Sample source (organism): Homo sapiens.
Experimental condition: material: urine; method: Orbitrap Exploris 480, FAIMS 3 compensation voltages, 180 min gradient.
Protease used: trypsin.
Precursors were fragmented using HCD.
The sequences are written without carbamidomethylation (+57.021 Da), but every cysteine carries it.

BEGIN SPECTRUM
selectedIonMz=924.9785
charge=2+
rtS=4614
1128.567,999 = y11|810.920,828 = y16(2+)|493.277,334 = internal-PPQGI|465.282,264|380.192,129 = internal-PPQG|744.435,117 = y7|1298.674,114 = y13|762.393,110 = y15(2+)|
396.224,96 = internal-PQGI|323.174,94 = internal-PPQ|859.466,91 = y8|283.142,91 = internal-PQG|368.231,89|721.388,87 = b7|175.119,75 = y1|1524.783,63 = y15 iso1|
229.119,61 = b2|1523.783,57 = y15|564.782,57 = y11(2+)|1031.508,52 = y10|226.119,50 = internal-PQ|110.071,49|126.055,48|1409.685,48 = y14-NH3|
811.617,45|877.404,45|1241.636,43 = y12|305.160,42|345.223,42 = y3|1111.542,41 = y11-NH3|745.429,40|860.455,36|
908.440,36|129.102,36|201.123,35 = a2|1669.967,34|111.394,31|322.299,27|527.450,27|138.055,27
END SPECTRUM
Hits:
1. VEPPQGIPGDDTALNGIR - firm
PTMs: none
Theoretical neutral mass: 1847.9377 Da
Precursor mass error: +2.5 ppm
Backbone bonds with an ion: 10 of 17
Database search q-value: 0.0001
Protein: Vitelline membrane outer layer protein 1 homolog (VMO1, Q7Z5L0)
Taxon: Homo sapiens
Observed mass: 1847.942 Da
Order not fixed by the main ion series: V1-E2, P4-Q5, G9-D10, T12-N15, G16-I17